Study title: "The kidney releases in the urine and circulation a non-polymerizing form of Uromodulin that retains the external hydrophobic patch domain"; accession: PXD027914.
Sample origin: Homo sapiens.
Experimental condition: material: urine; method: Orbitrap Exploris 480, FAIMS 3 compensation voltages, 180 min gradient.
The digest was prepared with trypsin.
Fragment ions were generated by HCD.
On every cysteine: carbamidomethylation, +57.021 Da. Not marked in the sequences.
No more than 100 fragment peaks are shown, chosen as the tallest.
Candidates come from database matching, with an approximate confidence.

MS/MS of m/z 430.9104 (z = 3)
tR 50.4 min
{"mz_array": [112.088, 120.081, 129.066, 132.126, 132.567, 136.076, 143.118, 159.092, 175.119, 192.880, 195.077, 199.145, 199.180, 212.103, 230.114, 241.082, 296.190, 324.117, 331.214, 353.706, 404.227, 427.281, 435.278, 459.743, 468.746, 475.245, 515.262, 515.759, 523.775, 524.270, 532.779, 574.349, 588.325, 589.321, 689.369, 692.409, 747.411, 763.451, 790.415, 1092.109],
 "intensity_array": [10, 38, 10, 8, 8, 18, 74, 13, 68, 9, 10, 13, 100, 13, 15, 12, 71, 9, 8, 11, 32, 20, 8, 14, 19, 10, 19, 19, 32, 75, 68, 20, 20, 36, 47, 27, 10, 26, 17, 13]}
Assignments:
- y(1), 175.119
- y(2), 331.214
- y(4)++, 296.190
- y(5)++, 353.706
- y(6)++, 404.227
- y(7)++, 468.746
- y(8)++, 532.779
- y(9)++, 589.321
- y(3)-NH3, 427.281
- y(4)-NH3, 574.349
- y(5)-NH3, 689.369
- y(6)-NH3, 790.415
- y(7)-H2O++, 459.743
- y(8)-H2O++, 523.775
- y(8)-NH3++, 524.270
- a(2), 199.180
- imm. R-NH3, 112.088
- imm. F, 120.081
Candidate: LIQETDFLRR
Certainty: 0.99
Theoretical neutral mass: 1289.7092 Da
Mass error: +0.1 ppm
Bonds covered: 8 of 9
Measured neutral mass: 1289.709 Da
Peptide ends: one end was not made by the enzyme
Order not fixed by the main ion series: F7-L8